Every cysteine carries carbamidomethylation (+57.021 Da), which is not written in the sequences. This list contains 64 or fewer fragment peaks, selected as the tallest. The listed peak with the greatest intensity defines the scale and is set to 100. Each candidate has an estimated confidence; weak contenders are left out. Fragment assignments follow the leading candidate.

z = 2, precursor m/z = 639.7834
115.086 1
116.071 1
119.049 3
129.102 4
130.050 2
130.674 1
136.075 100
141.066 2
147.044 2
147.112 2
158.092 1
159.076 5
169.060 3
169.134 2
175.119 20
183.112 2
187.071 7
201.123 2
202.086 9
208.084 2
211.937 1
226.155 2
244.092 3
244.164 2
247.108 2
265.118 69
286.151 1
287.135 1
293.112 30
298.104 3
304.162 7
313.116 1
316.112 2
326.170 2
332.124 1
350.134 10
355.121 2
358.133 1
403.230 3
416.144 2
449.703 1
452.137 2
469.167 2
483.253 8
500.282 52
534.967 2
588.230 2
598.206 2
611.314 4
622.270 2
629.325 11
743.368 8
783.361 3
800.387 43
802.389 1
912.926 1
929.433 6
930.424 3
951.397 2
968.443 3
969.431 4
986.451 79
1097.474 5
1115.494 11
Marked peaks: y1 +R (175.119) | y2 +E (304.162) | y3 +V (403.230) | y4 +P (500.282) | y5 +E (629.325) | y6 +N (743.368) | y7 +G (800.387) | y8 +E (929.433) | y9 +G (986.451) | y10 +E (1115.494) | b2 +YE (293.112) | b3 +G (350.134) | y1-NH3 (158.092) | y2-H2O (286.151) | y2-NH3 (287.135) | y4-NH3 (483.253) | y5-H2O (611.314) | y7-NH3 (783.361) | y9-H2O (968.443) | y9-NH3 (969.431) | b3-H2O (332.124) | a2 (265.118) | internal-EG-CO (159.076) | internal-EG-H2O (169.060) | internal-EG (187.071) | internal-NE (244.092) | internal-EGE-H2O (298.104) | internal-EGE (316.112) | internal-EPV (326.170) | internal-GEGN (358.133) | imm. Y (136.075)
Proposed peptide: YEGEGNEPVER
Assignment confidence: 0.99
Could also be: n/a
Formula: C53H79N15O22; Backbone bonds with an ion: 10 of 10; Measured neutral mass: 1277.552 Da

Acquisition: Protease for the digest: trypsin. MS2 spectra: HCD, acquired on Q Exactive.